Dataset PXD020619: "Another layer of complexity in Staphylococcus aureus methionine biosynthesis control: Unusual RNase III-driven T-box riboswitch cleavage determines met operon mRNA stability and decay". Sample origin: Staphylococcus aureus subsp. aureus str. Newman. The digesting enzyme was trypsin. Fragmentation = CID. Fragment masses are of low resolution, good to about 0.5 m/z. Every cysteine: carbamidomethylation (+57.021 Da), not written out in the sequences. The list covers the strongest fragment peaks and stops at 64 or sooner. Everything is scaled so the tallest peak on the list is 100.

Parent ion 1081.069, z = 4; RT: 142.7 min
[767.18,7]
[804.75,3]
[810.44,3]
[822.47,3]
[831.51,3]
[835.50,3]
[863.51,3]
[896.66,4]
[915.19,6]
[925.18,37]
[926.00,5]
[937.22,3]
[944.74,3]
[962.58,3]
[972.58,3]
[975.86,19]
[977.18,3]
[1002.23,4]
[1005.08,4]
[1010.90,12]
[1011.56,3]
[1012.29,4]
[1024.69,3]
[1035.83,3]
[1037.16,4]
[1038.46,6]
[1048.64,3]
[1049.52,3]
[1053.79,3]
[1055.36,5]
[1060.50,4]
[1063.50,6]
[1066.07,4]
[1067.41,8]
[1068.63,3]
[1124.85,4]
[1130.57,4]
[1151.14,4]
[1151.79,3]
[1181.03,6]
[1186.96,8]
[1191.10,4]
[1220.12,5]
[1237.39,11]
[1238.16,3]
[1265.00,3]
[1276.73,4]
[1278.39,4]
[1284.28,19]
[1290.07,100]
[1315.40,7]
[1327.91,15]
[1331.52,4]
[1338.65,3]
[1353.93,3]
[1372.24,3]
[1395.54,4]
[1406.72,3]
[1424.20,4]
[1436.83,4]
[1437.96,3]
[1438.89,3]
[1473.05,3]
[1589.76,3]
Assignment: DLLIPITEVDNYPK[Label:13C(6)15N(2)]NEVIIIATGMQGEPVEALSQMAQHK[Label:13C(6)15N(2)], probability 0.90
Modifications: a heavy SILAC label on K14 and a heavy SILAC label on K39
Formula: C178[13C]12H310N44[15N]4O61S2
Matched intensity: 43%
Bond coverage: 4 of 38
Protein's organism: Staphylococcus aureus
Observed mass: 4320.247 Da
Labelled peaks:
925.18	y17^2
975.86	y18^2
1010.90	y19^2
1186.96	b21^2
1237.39	b22^2
1290.07	y35^3